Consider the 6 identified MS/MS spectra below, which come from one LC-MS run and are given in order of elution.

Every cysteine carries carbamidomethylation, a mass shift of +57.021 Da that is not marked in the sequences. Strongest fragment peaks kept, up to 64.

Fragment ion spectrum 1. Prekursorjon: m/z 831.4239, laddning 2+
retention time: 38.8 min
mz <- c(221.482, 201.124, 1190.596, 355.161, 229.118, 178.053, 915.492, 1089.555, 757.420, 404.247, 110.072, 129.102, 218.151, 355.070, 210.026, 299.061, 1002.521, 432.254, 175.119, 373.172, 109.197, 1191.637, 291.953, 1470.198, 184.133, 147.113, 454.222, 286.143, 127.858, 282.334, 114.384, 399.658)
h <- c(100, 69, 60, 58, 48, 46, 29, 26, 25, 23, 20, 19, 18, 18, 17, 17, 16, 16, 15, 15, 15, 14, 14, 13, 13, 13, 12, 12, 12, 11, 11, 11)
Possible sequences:
1) DIGSVTSSASGPAQSVAK | high
Mass error: +3.9 ppm
Bonds covered: 11 of 17
Source protein: RRP12-like protein (RRP12, Q5JTH9)
Species: Homo sapiens
What each peak is: 147.113 [y1 +K] | 218.151 [y2 +A] | 404.247 [y4 +SV] | 757.420 [y8] | 915.492 [y10 +AS] | 1002.521 [y11 +S] | 1089.555 [y12 +S] | 1190.596 [y13 +T] | 229.118 [b2 +DI] | 286.143 [b3 +G] | 373.172 [b4 +S] | 129.102 [y1-H2O] | 355.161 [b4-H2O] | 454.222 [b5-H2O] | 201.124 [a2]

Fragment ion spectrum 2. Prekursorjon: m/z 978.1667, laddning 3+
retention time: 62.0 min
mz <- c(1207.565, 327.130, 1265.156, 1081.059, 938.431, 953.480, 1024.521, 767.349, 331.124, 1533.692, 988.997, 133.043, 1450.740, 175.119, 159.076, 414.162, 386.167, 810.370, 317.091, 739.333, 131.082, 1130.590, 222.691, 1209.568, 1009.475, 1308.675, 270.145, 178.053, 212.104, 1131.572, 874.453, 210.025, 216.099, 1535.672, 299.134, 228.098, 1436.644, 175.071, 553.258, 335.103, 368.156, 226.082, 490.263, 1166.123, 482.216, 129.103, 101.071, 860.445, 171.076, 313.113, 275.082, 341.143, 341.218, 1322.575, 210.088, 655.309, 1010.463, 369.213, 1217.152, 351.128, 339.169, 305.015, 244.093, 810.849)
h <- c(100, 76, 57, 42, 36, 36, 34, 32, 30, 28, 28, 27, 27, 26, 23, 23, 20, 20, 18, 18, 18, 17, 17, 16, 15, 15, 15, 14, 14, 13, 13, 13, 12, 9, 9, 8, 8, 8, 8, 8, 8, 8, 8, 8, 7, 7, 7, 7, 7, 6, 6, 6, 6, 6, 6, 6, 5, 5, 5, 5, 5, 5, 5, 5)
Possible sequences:
1) SAGTSPTAVLAAGEEVGAGGGPGGGRPGAGTPLR | fairly high
Mass error: -0.5 ppm
Bonds covered: 13 of 33
Source protein: Tumor protein p63-regulated gene 1-like protein (TPRG1L, Q5T0D9)
Species: Homo sapiens
What each peak is: 175.119 [y1 +R] | 860.445 [y20^2] | 953.480 [y22^2 +GE] | 988.997 [y23^2 +A] | 1024.521 [y24^2 +A] | 1081.059 [y25^2 +L] | 1130.590 [y26^2 +V] | 1166.123 [y27^2 +A] | 1265.156 [y29^2 +PT] | 1308.675 [y30^2 +S] | 159.076 [b2 +SA] | 216.099 [b3 +G] | 1131.572 [b27^2] | 299.134 [b4-H2O] | 386.167 [b5-H2O] | 655.309 [b8-H2O] | 131.082 [a2] | 212.104 [GGP internal] | 270.145 [PTA internal] | 369.213 [PTAV internal]
Probable second peptide in the scan: SSCSPGGDPTAGAAWACFR [z=2] - 175.071 [b2] | 335.103 [b3] | 482.216 [y3] | 553.258 [y4] | 739.333 [y5] | 810.370 [y6] | 938.431 [y8] | 1207.565 [y11] | 1436.644 [y14] | 1533.692 [y15]

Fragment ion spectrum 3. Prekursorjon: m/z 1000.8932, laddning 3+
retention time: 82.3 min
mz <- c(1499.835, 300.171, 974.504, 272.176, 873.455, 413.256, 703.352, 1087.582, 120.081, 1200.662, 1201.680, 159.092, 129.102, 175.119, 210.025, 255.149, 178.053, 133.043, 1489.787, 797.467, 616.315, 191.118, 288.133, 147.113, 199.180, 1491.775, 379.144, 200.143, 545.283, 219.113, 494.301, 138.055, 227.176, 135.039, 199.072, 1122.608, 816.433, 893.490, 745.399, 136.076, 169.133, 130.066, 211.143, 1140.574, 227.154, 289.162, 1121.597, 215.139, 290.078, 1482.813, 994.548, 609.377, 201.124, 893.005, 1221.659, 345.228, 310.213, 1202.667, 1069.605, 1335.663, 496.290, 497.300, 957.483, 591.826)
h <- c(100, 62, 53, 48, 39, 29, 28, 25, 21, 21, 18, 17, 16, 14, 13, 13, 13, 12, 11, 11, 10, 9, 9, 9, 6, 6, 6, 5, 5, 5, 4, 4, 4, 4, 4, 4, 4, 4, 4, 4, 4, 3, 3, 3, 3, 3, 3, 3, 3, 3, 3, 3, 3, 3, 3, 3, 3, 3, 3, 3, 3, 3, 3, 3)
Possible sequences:
1) (+42.01)-QIINYRTDAKQKWLLLTGISAQQNR | fairly high
Mass error: +9.1 ppm
Bonds covered: 11 of 24
Source protein: Clathrin heavy chain 1 (CLTC, Q00610)
Species: Homo sapiens
What each peak is: 175.119 [y1 +R] | 289.162 [y2 +N] | 545.283 [y4 +QQ] | 616.315 [y5 +A] | 703.352 [y6 +S] | 816.433 [y7 +I] | 873.455 [y8 +G] | 974.504 [y9 +T] | 1087.582 [y10 +L] | 1200.662 [y11 +L] | 1499.835 [y13 +WL] | 957.483 [y9-NH3] | 1482.813 [y13-NH3] | 199.180 [II-CO internal] | 201.124 [IS internal] | 215.139 [LT internal] | 227.176 [II internal] | 272.176 [WL-CO internal] | 300.171 [WL internal] | 413.256 [WLL internal] | 136.076 [Imm-Y] | 159.092 [Imm-W]

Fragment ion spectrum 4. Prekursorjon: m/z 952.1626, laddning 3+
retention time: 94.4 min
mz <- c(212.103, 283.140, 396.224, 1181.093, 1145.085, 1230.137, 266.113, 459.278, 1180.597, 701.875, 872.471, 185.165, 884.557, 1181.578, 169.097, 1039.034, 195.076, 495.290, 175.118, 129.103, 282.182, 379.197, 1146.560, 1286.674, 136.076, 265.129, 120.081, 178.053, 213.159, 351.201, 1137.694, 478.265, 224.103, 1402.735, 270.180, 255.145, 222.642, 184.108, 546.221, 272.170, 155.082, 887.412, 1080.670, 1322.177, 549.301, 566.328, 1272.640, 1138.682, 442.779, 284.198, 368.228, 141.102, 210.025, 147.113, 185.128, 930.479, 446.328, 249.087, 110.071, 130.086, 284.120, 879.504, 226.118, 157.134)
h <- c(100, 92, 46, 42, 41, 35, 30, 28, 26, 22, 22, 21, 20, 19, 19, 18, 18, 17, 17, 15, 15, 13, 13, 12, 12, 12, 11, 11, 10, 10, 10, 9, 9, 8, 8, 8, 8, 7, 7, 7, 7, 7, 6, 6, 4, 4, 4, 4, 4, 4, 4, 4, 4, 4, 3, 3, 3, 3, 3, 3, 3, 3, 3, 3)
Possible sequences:
1) NPAIVAPDAFDIIDLSAGGQLTTDQRR | fairly high
Mass error: +1.4 ppm
Bonds covered: 10 of 26
Source protein: Ras GTPase-activating-like protein IQGAP1 (IQGAP1, P46940)
Species: Homo sapiens
What each peak is: 175.118 [y1 +R] | 459.278 [y3 +QR] | 1402.735 [y13] | 701.875 [y13^2] | 872.471 [y16^2 +IID] | 1039.034 [y19^2 +AFD] | 1145.085 [y21^2 +PD] | 1180.597 [y22^2 +A] | 1230.137 [y23^2 +V] | 1286.674 [y24^2 +I] | 1322.177 [y25^2 +A] | 212.103 [b2 +NP] | 283.140 [b3 +A] | 396.224 [b4 +I] | 495.290 [b5 +V] | 566.328 [b6 +A] | 1272.640 [y12-NH3] | 195.076 [b2-NH3] | 265.129 [b3-H2O] | 266.113 [b3-NH3] | 379.197 [b4-NH3] | 478.265 [b5-NH3] | 549.301 [b6-NH3] | 184.108 [a2] | 255.145 [a3] | 368.228 [a4] | 141.102 [PA-CO internal] | 157.134 [AI-CO internal] | 169.097 [PA internal] | 185.128 [AI internal] | 185.165 [IV-CO internal] | 213.159 [IV internal] | 282.182 [PAI internal] | 284.198 [AIV internal] | 546.221 [PDAFD internal] | 120.081 [Imm-F] | 1181.093 [y22^2+i]

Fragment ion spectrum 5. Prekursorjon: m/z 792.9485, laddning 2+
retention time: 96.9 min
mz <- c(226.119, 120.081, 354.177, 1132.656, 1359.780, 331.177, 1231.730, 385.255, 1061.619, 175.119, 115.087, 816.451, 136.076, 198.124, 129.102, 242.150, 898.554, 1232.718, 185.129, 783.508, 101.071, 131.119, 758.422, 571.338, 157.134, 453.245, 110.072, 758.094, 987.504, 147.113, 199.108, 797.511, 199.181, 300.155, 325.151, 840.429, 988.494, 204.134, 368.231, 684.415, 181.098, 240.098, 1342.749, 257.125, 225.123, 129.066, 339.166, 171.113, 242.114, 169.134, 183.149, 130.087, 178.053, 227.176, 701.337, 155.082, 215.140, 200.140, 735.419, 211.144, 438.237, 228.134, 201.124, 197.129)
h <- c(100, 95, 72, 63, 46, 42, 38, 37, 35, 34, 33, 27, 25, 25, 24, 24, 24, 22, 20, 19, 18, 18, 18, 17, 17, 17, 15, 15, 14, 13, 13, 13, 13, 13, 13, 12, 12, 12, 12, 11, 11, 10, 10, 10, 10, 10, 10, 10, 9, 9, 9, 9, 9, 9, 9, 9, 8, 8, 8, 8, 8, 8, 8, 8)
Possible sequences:
1) PQQVAYTLLWPLR | high
Mass error: +0.0 ppm
Bonds covered: 10 of 12
Source protein: Tubulin--tyrosine ligase-like protein 12 (TTLL12, Q14166)
Species: Homo sapiens
What each peak is: 175.119 [y1 +R] | 385.255 [y3 +PL] | 571.338 [y4 +W] | 684.415 [y5 +L] | 797.511 [y6 +L] | 898.554 [y7 +T] | 1061.619 [y8 +Y] | 1132.656 [y9 +A] | 1231.730 [y10 +V] | 1359.780 [y11 +Q] | 226.119 [b2 +PQ] | 354.177 [b3 +Q] | 453.245 [b4 +V] | 368.231 [y3-NH3] | 1342.749 [y11-NH3] | 735.419 [y12-H2O^2] | 198.124 [a2] | 171.113 [VA internal] | 183.149 [PL-CO internal] | 197.129 [TL-H2O internal] | 199.181 [LL-CO internal] | 200.140 [QV-CO internal] | 211.144 [PL internal] | 215.140 [TL internal] | 227.176 [LL internal] | 228.134 [QV internal] | 257.125 [QQ internal] | 101.071 [Imm-Q] | 136.076 [Imm-Y]

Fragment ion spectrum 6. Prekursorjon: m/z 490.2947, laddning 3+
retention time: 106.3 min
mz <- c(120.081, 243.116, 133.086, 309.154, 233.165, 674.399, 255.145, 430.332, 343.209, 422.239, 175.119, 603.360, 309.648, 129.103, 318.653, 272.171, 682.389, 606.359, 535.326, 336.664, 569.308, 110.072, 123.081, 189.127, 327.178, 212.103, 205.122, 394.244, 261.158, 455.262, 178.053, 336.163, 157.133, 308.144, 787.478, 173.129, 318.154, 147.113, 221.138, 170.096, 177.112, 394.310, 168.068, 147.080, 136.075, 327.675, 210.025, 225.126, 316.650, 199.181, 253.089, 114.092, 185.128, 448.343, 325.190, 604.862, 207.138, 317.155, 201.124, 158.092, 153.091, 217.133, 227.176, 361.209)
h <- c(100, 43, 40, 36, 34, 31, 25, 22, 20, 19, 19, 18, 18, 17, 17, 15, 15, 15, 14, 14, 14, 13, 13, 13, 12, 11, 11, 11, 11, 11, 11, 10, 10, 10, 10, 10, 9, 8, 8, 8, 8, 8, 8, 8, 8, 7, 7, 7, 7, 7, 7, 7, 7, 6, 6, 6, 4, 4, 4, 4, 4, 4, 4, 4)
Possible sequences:
1) FLPPNLLALFAPR | high
Mass error: +1.4 ppm
Bonds covered: 9 of 12
Source protein: U1 small nuclear ribonucleoprotein 70 kDa (SNRNP70, P08621)
Species: Homo sapiens
What each peak is: 175.119 [y1 +R] | 272.171 [y2 +P] | 343.209 [y3 +A] | 603.360 [y5 +LF] | 674.399 [y6 +A] | 787.478 [y7 +L] | 394.244 [y7^2] | 604.862 [y11^2] | 261.158 [b2 +FL] | 455.262 [b4 +PP] | 569.308 [b5 +N] | 682.389 [b6 +L] | 158.092 [y1-NH3] | 255.145 [y2-NH3] | 233.165 [a2] | 309.154 [PPN internal] | 422.239 [LPPN internal] | 535.326 [PPNLL internal] | 606.359 [PPNLLA internal] | 120.081 [Imm-F]

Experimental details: Source organism: Homo sapiens. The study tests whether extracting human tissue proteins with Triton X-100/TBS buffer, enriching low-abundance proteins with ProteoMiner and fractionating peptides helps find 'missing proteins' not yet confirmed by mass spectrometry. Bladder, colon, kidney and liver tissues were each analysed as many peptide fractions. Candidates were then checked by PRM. Fragmentation method: HCD.